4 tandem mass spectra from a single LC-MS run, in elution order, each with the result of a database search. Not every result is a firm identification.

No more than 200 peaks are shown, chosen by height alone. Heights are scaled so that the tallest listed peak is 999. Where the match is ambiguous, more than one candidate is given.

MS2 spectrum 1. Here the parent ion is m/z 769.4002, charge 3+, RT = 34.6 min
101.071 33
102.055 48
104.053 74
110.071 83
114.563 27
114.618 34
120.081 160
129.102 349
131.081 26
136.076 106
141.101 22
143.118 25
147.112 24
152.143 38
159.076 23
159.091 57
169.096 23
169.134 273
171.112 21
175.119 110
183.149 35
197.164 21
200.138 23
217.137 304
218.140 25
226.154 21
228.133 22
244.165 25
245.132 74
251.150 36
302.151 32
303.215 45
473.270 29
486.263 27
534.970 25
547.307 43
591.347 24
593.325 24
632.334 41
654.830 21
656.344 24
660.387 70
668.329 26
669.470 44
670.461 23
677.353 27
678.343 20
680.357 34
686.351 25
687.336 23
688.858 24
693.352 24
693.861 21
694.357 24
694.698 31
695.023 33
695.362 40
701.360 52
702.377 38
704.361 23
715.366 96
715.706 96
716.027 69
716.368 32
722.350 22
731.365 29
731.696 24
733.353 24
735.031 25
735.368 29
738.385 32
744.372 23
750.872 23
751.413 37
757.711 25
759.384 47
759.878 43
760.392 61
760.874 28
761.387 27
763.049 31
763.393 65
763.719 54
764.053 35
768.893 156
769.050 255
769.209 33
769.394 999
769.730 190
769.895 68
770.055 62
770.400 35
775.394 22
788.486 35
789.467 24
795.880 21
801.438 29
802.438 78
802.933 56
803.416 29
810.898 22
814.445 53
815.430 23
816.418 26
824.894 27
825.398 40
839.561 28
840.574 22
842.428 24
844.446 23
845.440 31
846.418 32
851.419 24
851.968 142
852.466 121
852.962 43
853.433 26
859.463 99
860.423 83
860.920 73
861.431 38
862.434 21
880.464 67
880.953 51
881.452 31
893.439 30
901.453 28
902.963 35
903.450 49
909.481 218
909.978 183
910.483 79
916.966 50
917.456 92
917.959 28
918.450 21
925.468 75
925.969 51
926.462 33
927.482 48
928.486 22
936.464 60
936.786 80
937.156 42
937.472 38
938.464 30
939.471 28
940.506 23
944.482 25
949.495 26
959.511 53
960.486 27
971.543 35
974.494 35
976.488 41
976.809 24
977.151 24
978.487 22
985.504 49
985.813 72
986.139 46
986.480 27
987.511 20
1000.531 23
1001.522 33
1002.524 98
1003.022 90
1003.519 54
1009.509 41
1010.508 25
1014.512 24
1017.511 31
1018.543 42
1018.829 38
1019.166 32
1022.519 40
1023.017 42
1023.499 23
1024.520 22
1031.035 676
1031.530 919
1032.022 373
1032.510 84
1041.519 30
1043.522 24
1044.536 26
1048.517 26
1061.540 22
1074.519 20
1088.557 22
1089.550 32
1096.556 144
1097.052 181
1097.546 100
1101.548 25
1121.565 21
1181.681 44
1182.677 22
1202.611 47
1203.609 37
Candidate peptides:
1) LMGWDVQVRVFDVQEAEKR picked at isotope +1, probability 0.99
Modified residues: none | Stretches of unproven order: Q7-V8, R9-V10, E15-E17
Labelled peaks: y1 = 175.119; y2 = 303.215; y5 = 632.334; y6 = 760.392; y7 = 859.463; y8 = 974.494; y9 = 1121.565; y11 2+ = 688.858; y13 2+ = 802.438; y14 2+ = 851.968; y15 2+ = 909.481; y16 2+ = 1002.524; y17 2+ = 1031.035; y18 2+ = 1096.556; b2 = 245.132; b3 = 302.151; y4-NH3 = 486.263; y7-NH3 = 842.428; y10-H2O = 1202.611; y11-NH3 2+ = 680.357; y17-NH3 2+ = 1022.519; b15-NH3 2+ = 893.439; a2 = 217.137; precursor-NH3 3+ = 763.393; internal-VQ-CO = 200.138; internal-VQ = 228.133; imm Q = 101.071; imm E = 102.055; imm M = 104.053; imm F = 120.081; imm W = 159.091; a2 isotope = 218.140; y13 2+ isotope = 802.933; y14 2+ isotope = 852.466; y14 2+ 2nd isotope = 852.962; y15 2+ isotope = 909.978; y15 2+ 2nd isotope = 910.483; y16 2+ isotope = 1003.022; y16 2+ 2nd isotope = 1003.519; y17-NH3 2+ isotope = 1023.017; y17 2+ isotope = 1031.530; y17 2+ 2nd isotope = 1032.022; y18 2+ isotope = 1097.052; y18 2+ 2nd isotope = 1097.546; y10-H2O isotope = 1203.609

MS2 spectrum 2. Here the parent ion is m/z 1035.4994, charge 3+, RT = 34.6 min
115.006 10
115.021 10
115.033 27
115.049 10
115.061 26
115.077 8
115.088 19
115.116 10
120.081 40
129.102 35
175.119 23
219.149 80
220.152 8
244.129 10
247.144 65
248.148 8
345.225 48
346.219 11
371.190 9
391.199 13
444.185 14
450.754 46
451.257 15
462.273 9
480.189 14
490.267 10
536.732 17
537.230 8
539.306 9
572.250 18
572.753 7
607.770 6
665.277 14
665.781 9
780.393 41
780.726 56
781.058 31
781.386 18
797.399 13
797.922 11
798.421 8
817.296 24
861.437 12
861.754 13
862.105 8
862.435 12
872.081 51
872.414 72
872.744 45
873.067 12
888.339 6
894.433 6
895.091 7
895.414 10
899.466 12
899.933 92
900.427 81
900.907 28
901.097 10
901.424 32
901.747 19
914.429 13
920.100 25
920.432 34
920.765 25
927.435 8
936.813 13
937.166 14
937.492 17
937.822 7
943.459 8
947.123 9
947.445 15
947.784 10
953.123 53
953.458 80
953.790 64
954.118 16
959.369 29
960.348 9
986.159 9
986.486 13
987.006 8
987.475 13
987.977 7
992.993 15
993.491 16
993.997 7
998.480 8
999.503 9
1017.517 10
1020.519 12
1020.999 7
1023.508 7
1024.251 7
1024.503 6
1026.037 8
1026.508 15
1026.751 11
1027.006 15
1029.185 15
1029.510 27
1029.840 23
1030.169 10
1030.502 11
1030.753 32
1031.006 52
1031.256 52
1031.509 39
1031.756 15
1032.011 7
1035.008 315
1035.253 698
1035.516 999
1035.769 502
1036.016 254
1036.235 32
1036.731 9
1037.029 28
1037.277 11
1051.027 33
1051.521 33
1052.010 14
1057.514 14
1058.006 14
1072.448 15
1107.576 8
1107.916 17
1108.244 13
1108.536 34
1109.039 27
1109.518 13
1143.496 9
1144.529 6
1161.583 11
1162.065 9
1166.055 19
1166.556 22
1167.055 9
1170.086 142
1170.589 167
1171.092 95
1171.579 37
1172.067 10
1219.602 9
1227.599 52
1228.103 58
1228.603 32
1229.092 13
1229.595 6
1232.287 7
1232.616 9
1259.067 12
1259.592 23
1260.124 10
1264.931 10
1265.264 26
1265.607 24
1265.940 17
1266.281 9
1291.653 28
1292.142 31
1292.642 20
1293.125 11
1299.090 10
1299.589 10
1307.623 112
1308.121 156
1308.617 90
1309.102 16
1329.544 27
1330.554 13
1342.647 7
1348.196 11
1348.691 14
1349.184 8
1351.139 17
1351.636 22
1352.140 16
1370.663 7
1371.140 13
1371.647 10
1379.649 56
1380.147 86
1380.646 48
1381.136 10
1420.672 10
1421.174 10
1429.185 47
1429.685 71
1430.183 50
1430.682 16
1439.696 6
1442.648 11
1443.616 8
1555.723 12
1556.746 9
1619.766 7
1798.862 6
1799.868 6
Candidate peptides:
1) FVVGSPWDDKSYEWSNEHVNLPWRR picked at isotope +1, probability 0.99
Modified residues: none | Stretches of unproven order: F1-V2, K10-S11, Y12-E13, W14-E17, H18-R24
Labelled peaks: y1 = 175.119; y8 2+ = 539.306; y12 2+ = 797.399; y14 2+ = 943.459; y16 2+ = 1051.027; y17 2+ = 1108.536; y18 2+ = 1166.055; y19 2+ = 1259.067; y20 2+ = 1307.623; y21 2+ = 1351.139; y22 2+ = 1379.649; y22 3+ = 920.100; y23 2+ = 1429.185; y23 3+ = 953.123; b2 = 247.144; b3 = 346.219; b5 = 490.267; y7-NH3 2+ = 462.273; y20-NH3 2+ = 1299.090; y22-H2O 2+ = 1370.663; y22-NH3 2+ = 1371.140; y23-NH3 2+ = 1420.672; a2 = 219.149; internal-VGS = 244.129; imm F = 120.081; a2 isotope = 220.152; b2 isotope = 248.148; y22 3+ isotope = 920.432; y22 3+ 2nd isotope = 920.765; y23 3+ isotope = 953.458; y23 3+ 2nd isotope = 953.790; y23 3+ 3rd isotope = 954.118; y16 2+ isotope = 1051.521; y17 2+ isotope = 1109.039; y18 2+ isotope = 1166.556; y18 2+ 2nd isotope = 1167.055; y20-NH3 2+ isotope = 1299.589; y20 2+ isotope = 1308.121; y20 2+ 2nd isotope = 1308.617; y21 2+ isotope = 1351.636; y21 2+ 2nd isotope = 1352.140; y22-NH3 2+ isotope = 1371.647; y22 2+ isotope = 1380.147; y22 2+ 2nd isotope = 1380.646; y22 2+ 3rd isotope = 1381.136; y23-NH3 2+ isotope = 1421.174; y23 2+ isotope = 1429.685; y23 2+ 2nd isotope = 1430.183; y23 2+ 3rd isotope = 1430.682

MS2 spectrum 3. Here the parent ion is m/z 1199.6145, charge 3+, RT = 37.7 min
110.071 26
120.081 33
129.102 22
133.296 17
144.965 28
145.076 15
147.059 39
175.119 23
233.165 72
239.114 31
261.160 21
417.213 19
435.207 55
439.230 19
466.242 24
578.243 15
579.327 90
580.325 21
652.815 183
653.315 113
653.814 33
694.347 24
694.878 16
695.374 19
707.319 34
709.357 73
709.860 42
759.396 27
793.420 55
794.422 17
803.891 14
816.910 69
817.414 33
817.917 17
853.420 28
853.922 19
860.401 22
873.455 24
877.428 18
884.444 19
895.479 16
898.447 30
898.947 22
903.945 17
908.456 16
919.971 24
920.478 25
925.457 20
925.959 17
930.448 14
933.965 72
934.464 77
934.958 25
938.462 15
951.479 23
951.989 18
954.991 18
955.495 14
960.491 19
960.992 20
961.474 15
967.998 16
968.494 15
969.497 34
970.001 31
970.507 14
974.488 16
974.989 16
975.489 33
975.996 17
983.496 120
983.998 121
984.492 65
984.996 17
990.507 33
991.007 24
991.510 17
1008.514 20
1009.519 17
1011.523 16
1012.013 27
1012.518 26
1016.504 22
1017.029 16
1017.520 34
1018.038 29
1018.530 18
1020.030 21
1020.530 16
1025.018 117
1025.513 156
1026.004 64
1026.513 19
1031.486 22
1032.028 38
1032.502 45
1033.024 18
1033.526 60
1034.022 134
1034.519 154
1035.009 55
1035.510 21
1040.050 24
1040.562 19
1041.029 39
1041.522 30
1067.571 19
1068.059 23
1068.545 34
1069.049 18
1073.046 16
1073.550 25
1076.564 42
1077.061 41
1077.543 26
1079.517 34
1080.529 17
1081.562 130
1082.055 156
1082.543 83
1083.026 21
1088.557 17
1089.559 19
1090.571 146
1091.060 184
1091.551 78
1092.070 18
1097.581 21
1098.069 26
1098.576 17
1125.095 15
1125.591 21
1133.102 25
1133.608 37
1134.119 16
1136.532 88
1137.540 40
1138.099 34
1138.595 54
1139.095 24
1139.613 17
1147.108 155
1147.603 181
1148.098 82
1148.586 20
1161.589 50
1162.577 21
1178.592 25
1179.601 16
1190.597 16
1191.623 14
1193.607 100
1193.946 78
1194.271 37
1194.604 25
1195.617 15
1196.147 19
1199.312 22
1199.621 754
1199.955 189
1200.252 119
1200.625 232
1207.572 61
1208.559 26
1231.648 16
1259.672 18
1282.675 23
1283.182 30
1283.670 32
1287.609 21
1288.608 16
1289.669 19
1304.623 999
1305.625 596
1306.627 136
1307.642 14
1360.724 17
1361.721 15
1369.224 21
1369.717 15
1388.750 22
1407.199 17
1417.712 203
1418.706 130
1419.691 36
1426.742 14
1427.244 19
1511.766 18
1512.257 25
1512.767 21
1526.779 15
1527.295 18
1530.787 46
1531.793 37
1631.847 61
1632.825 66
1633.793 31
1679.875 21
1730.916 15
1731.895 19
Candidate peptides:
1) FIC(+71.04)SNAGLRQKVEDYAVTILPAGGNDVDLYQR, probability 0.90
Modified residues: propionamide on C3 | Precursor error: +3.4 ppm | Stretches of unproven order: F1-I2, S4-A6, G7-L8, G24-N25, Y30-Q31
Labelled peaks: y1 = 175.119; y3 = 466.242; y4 = 579.327; y5 = 694.347; y6 = 793.420; y7 = 908.456; y9 = 1079.517; y10 = 1136.532; y11 = 1207.572; y12 = 1304.623; y12 2+ = 652.815; y13 = 1417.712; y13 2+ = 709.357; y14 = 1530.787; y15 = 1631.847; y16 = 1730.916; y23 2+ = 1282.675; y24 2+ = 1360.724; b2 = 261.160; b3 = 435.207; b6 = 707.319; b8 = 877.428; b9 = 1033.526; b10 = 1161.589; b11 = 1289.669; b12 = 1388.750; b12 2+ = 694.878; b13 2+ = 759.396; b14 = 1632.825; b14 2+ = 816.910; b15 2+ = 898.447; b16 2+ = 933.965; b17 2+ = 983.496; b18 2+ = 1034.022; b19 2+ = 1090.571; b20 2+ = 1147.108; b23 2+ = 1259.672; y12-NH3 = 1287.609; b8-NH3 = 860.401; b9-NH3 = 1016.504; b16-NH3 2+ = 925.457; b17-H2O 2+ = 974.488; b18-H2O 2+ = 1025.018; b19-H2O 2+ = 1081.562; b20-H2O 2+ = 1138.099; b20-NH3 2+ = 1138.595; a2 = 233.165; precursor-H2O 3+ = 1193.607; precursor 3+ = 1199.621; imm F = 120.081; y4 isotope = 580.325; y12 2+ isotope = 653.315; y12 2+ 2nd isotope = 653.814; b12 2+ isotope = 695.374; y13 2+ isotope = 709.860; y6 isotope = 794.422; b14 2+ isotope = 817.414; b14 2+ 2nd isotope = 817.917; b15 2+ isotope = 898.947; b16-NH3 2+ isotope = 925.959; b16 2+ isotope = 934.464; b16 2+ 2nd isotope = 934.958; b17-H2O 2+ isotope = 974.989; b17-H2O 2+ 2nd isotope = 975.489; b17-H2O 2+ 3rd isotope = 975.996; b17 2+ isotope = 983.998; b17 2+ 2nd isotope = 984.492; b17 2+ 3rd isotope = 984.996; b18-H2O 2+ isotope = 1025.513; b18 2+ isotope = 1034.519; y9 isotope = 1080.529; b19-H2O 2+ isotope = 1082.055; y10 isotope = 1137.540; b20-NH3 2+ isotope = 1139.095; b20 2+ isotope = 1147.603; b20 2+ 2nd isotope = 1148.098; precursor-H2O 3+ isotope = 1193.946; precursor-H2O 3+ 2nd isotope = 1194.271; precursor-H2O 3+ 3rd isotope = 1194.604; precursor 3+ isotope = 1199.955; y23 2+ isotope = 1283.182; y12-NH3 isotope = 1288.608; y12 isotope = 1305.625; y12 2nd isotope = 1306.627; y13 isotope = 1418.706; y14 isotope = 1531.793

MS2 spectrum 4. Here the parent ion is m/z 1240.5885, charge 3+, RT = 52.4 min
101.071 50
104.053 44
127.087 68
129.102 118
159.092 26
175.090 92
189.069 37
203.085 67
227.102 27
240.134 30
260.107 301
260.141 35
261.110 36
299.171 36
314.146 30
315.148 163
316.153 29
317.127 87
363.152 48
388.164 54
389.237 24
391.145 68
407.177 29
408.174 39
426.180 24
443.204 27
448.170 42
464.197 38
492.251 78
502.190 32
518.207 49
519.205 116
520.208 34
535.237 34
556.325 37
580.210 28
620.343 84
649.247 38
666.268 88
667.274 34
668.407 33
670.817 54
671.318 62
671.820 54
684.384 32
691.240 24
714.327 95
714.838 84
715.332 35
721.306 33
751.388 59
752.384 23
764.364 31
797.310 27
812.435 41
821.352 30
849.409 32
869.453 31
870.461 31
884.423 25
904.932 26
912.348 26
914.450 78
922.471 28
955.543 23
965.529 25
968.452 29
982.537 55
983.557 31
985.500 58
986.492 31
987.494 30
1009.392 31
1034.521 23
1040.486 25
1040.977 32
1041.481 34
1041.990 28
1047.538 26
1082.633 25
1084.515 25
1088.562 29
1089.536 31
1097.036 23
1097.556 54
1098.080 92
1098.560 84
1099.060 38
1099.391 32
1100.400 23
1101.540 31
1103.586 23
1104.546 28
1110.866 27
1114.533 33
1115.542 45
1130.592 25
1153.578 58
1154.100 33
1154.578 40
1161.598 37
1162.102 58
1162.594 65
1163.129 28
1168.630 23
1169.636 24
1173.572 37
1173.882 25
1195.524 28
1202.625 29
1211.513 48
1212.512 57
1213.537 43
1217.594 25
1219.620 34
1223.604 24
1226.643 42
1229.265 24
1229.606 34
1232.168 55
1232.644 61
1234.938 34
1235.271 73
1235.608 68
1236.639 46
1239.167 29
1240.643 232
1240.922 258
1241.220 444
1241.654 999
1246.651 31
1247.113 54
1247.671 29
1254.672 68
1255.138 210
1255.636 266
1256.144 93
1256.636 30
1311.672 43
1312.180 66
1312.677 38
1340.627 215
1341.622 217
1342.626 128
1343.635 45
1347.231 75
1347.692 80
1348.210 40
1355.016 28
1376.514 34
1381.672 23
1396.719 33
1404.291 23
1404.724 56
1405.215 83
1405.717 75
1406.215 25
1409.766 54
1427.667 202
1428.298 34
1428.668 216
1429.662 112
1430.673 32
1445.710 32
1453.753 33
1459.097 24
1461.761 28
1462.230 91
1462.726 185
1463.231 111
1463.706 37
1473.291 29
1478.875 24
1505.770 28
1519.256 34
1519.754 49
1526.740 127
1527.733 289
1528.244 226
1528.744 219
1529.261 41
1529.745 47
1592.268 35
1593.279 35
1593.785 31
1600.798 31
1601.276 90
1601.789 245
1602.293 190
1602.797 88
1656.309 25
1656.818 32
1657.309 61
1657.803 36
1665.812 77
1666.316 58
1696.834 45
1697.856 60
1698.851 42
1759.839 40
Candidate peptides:
1) AMGMQFMDDAIWQ(+0.98)KLQQGIVSPEEAYMKCIEK, probability 0.30
2) AMGMQFMDDAIWQKLQQ(+0.98)GIVSPEEAYMKCIEK, probability 0.30
3) AMGMQFMDDAIWQKLQ(+0.98)QGIVSPEEAYMKCIEK, probability 0.30
Too few site-determining ions to place the modification firmly.
Labelled peaks under the best match: y3 = 389.237; y4 = 492.251; y5 = 620.343; y6 = 751.388; y7 = 914.450; y8 = 985.500; y9 = 1114.533; y11 = 1340.627; y11 2+ = 670.817; y12 = 1427.667; y12 2+ = 714.327; y13 = 1526.740; y15 = 1696.834; y19 2+ = 1097.556; y21 2+ = 1255.138; y22 2+ = 1311.672; y24 2+ = 1404.724; y25 2+ = 1462.230; y26 2+ = 1527.733; y27 2+ = 1601.276; b2 = 203.085; b3 = 260.107; b4 = 391.145; b5 = 519.205; b6 = 666.268; b7 = 797.310; b8 = 912.348; b11 = 1211.513; y1-H2O = 129.102; y8-NH3 = 968.452; y19-H2O 2+ = 1088.562; y20-NH3 2+ = 1153.578; y26-NH3 2+ = 1519.256; y27-H2O 2+ = 1592.268; y28-H2O 2+ = 1656.309; b5-NH3 = 502.190; b6-NH3 = 649.247; a2 = 175.090; a4 = 363.152; internal-MG = 189.069; internal-PE = 227.102; internal-MK = 260.141; internal-QGI = 299.171; internal-QQG = 314.146; internal-GMQ = 317.127; internal-MQF = 407.177; internal-MGMQ = 448.170; internal-GMQF = 464.197; imm Q = 101.071; imm M = 104.053; imm W = 159.092; b3 isotope = 261.110; b5 isotope = 520.208; b6 isotope = 667.274; y11 2+ isotope = 671.318; y11 2+ 2nd isotope = 671.820; y9 isotope = 1115.542; b11 isotope = 1212.512; y21 2+ isotope = 1255.636; y21 2+ 2nd isotope = 1256.144; y21 2+ 3rd isotope = 1256.636; y22 2+ isotope = 1312.180; y22 2+ 2nd isotope = 1312.677; y11 isotope = 1341.622; y11 2nd isotope = 1342.626; y11 3rd isotope = 1343.635; y24 2+ isotope = 1405.215; y24 2+ 2nd isotope = 1405.717; y24 2+ 3rd isotope = 1406.215; y12 isotope = 1428.668; y12 2nd isotope = 1429.662; y12 3rd isotope = 1430.673; y25 2+ isotope = 1462.726; y25 2+ 2nd isotope = 1463.231; y26-NH3 2+ isotope = 1519.754; y26 2+ isotope = 1528.244; y26 2+ 2nd isotope = 1528.744; y27 2+ isotope = 1601.789; y27 2+ 2nd isotope = 1602.293; y27 2+ 3rd isotope = 1602.797; y28-H2O 2+ isotope = 1656.818; y28-H2O 2+ 2nd isotope = 1657.309; y28-H2O 2+ 3rd isotope = 1657.803

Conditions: organism=Akkermansia muciniphila ATCC BAA-835. The sample: strain: MucT (ATCC BAA-835); material: cells; medium: basal medium; treatment: vehicle control; time: 21 h. Protein digestion was performed with trypsin. Run on Orbitrap Exploris 480, fragmented with HCD.